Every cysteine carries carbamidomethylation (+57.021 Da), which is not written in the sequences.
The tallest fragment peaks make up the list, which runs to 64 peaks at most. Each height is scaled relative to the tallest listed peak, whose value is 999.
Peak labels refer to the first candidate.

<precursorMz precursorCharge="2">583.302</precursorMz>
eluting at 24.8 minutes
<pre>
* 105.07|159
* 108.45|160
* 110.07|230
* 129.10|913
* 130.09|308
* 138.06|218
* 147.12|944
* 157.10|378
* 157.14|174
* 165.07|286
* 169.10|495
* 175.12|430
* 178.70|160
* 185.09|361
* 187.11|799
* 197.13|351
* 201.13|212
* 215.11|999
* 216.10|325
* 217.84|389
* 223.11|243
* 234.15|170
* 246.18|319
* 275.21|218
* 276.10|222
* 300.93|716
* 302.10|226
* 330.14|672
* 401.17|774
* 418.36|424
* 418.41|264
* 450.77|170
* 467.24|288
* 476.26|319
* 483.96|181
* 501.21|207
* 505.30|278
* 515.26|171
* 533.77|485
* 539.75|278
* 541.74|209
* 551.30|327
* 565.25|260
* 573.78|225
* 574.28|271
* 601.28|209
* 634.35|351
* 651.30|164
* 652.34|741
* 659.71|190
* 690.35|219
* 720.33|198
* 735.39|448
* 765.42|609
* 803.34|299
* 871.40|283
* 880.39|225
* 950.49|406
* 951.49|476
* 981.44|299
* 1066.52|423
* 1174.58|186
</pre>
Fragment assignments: 215.11: b2 | 147.12: y1 | 129.10: y1-H2O | 187.11: a2 | 401.17: b4 | 652.34: y5 | 330.14: b3 | 765.42: y6 | 533.77: y9^2+ | 951.49: y8 | 1066.52: y9 | 551.30: precursor-CH4SO^2+ | 476.26: y8^2+ | 130.09: y1-NH3 | 467.24: y8-H2O^2+ | 302.10: internal DDA | 275.21: y2
Assignment: VDDAITEM(ox)KK
Certainty: almost certain
Mods: oxidation on M8 | Elemental formula: C48H84N12O19S | Backbone bonds with an ion: 7 of 9 | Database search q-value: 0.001 | From protein: Transporter substrate-binding domain-containing protein (RAK27_02715, A0AAW9K2A5) | Protein positions: 249-258 | Precursor neutral mass: 1164.589 Da | Stretches of unproven order: T6-M8

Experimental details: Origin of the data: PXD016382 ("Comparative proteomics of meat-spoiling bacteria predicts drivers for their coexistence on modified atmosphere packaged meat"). The sample: material: bacterial cells; medium: meat simulation medium; time: exponential growth phase. Proteolysis was carried out with trypsin. Fragmentation was carried out by HCD, with Q Exactive HF-X as the instrument.